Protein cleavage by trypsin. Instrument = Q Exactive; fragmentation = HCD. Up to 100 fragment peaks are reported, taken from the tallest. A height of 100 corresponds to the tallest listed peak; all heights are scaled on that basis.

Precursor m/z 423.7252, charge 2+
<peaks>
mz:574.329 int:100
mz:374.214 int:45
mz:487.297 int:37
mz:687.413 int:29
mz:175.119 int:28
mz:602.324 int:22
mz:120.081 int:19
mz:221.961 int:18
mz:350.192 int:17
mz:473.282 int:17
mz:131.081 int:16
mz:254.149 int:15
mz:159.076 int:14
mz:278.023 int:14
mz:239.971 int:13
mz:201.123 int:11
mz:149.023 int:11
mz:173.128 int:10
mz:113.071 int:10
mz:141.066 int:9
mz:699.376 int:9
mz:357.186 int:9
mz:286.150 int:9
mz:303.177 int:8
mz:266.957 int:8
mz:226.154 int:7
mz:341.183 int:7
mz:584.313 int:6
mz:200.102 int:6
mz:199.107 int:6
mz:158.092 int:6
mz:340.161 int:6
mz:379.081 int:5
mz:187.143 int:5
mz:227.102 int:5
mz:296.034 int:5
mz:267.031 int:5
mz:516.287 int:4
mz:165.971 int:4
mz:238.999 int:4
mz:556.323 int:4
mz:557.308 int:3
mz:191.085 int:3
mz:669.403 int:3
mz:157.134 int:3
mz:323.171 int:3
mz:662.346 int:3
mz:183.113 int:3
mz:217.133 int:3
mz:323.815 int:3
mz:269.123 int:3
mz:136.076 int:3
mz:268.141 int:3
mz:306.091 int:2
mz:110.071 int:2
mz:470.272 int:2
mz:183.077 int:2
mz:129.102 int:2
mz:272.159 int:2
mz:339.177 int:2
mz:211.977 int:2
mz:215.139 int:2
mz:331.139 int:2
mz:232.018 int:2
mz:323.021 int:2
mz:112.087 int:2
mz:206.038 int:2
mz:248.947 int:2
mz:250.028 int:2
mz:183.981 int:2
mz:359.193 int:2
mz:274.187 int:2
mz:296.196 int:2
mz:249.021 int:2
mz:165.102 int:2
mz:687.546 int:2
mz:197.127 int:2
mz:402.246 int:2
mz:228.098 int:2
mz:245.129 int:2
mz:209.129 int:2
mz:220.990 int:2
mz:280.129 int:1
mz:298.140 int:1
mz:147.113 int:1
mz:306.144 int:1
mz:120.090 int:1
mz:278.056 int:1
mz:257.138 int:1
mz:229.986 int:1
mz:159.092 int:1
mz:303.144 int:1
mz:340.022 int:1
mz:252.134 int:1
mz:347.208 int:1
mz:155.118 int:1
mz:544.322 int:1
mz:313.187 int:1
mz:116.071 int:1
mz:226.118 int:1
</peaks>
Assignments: y1 +R 175.119; y2 +V 274.187; y3 +Q 402.246; y4 +A 473.282; y5 +E 602.324; y6 +P 699.376; y6^2 350.192; b2 +FP 245.129; y1-NH3 158.092; y5-H2O 584.313; y6-H2O^2 341.183; a2 217.133; imm. R-NH3 112.087; imm. F 120.081
Match: FPEAQVR
Confidence: 0.90
Next best: none
Modified residues: none
Formula: C38H59N11O11
Precursor error: -4.4 ppm
Intensity explained: 20%
Cleavages seen: 6 of 6
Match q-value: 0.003
Order not fixed by the main ion series: none